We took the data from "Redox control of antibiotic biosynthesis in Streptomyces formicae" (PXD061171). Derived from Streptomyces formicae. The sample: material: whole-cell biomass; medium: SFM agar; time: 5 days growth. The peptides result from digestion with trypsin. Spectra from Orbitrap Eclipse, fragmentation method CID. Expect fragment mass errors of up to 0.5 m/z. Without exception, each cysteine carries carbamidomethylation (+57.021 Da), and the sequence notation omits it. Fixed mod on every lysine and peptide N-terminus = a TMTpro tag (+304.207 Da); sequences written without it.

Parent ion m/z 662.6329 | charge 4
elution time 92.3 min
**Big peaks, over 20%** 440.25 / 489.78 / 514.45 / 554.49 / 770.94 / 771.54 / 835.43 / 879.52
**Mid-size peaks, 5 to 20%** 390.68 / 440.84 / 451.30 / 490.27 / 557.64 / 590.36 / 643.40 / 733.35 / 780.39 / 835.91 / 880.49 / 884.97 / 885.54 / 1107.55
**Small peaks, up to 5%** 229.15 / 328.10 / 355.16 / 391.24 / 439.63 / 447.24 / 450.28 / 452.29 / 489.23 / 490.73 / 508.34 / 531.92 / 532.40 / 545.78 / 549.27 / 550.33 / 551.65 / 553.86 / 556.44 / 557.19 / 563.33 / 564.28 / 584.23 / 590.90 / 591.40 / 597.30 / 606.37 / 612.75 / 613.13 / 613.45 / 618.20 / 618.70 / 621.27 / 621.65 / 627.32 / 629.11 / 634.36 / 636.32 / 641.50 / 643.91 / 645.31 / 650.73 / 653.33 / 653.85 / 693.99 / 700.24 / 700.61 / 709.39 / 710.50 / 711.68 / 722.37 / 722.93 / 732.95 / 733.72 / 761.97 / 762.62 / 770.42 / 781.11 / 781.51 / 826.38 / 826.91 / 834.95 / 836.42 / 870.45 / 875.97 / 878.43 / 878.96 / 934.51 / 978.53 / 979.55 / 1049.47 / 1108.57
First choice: AAFDAVVEPGTPVLHAFAVK
Assignment confidence: 99%
Formula: C112[13C]14H197N25[15N]4O32; Mass error: -0.2 ppm; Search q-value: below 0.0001; Protein match: Diaminopimelate decarboxylase (KY5_3259, A0A291Q9V7); Position in protein: 62-81; Species: Streptomyces formicae
Peak annotations: 770.94 y12^2 | 489.78 b7^2 | 514.45 y12^3 | 554.49 b8^2 | 440.25 b6^2 | 835.43 y13^2 | 879.52 b6 | 780.39 b5 | 884.97 y14^2 | 451.30 y1 | 590.36 y14^3 | 1107.55 b8 | 643.40 y9^2 | 880.49 b6 13C | 978.53 b7 | 550.33 y2 | 693.99 y10^2 | 709.39 b4 | 722.37 y11^2 | 1108.57 b8 13C | 979.55 b7 13C | 452.29 y1 13C